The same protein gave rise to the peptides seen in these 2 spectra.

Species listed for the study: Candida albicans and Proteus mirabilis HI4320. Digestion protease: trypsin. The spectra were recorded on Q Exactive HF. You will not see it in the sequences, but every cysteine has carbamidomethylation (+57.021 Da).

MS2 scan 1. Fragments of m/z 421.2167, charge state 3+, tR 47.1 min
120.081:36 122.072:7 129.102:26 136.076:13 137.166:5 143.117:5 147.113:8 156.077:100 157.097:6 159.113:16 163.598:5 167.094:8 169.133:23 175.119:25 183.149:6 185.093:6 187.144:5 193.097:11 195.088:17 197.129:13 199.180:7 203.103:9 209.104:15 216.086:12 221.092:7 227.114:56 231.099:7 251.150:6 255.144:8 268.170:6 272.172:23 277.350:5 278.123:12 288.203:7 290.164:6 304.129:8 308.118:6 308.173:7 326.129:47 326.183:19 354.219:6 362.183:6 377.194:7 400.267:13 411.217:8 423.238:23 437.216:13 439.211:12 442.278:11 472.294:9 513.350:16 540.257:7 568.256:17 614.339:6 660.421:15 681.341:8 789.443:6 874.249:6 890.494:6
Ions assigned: 156.077: y1, 163.598: y3^2, 209.104: y2-H2O, 227.114: y2, 308.118: b3-H2O, 308.173: y3-H2O, 326.129: b3, 326.183: y3, 411.217: a4, 423.238: y4, 437.216: internal GHIE, 439.211: b4, 568.256: b5, 681.341: b6
Best hit: MGHIELASPVAH
Probability: 0.99

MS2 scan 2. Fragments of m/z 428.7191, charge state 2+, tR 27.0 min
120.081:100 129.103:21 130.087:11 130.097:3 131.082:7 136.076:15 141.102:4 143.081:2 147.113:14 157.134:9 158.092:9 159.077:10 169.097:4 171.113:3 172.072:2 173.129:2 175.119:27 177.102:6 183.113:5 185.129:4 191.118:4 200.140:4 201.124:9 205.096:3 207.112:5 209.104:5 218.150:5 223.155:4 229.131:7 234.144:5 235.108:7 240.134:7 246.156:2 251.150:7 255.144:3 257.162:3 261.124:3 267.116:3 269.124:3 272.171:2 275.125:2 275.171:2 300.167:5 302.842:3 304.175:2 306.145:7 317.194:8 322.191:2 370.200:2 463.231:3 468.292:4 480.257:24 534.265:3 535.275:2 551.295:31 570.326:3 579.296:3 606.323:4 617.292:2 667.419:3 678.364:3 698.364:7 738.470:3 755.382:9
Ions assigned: 120.081: imm(F), 131.082: a2, 136.076: imm(Y), 143.081: internal AA, 158.092: y1-NH3, 159.077: b2, 175.119: y1, 177.102: internal GF-CO, 205.096: internal GF, 207.112: internal AY-CO, 229.131: y2-NH3, 235.108: internal AY, 246.156: y2, 300.167: y3-NH3, 306.145: b3, 317.194: y3, 463.231: y4-NH3, 480.257: y4, 534.265: y5-NH3, 551.295: y5, 698.364: y6, 755.382: y7
Best hit: TGFAYAAR
Probability: 0.99

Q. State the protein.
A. DNA-directed RNA polymerase subunit beta' (rpoC, B4EYU8, Proteus mirabilis).

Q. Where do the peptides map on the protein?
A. MGHIELASPVAH (102-113), TGFAYAAR (627-634).

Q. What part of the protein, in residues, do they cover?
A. 1% (20 of 1409 residues).